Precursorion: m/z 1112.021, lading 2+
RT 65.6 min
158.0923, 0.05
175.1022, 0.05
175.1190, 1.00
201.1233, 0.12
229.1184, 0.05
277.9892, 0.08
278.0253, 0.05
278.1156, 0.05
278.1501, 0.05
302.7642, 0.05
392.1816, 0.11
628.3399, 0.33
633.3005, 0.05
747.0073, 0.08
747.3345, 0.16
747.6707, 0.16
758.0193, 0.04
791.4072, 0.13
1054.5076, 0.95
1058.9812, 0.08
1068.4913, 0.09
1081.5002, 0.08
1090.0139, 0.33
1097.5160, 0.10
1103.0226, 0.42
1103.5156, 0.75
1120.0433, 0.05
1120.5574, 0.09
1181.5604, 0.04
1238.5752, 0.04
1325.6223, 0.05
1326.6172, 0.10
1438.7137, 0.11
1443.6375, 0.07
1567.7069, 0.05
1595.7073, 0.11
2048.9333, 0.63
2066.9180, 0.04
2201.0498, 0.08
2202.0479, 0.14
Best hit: no confident match
Neutral mass: 2222.027 Da

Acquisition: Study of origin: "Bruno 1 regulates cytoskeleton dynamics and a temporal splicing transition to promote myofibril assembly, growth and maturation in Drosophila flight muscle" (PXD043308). This one is from Drosophila melanogaster. Sample details: material: flight muscle. The protease used was trypsin. The spectra come from Q Exactive HF, and fragmentation was by HCD.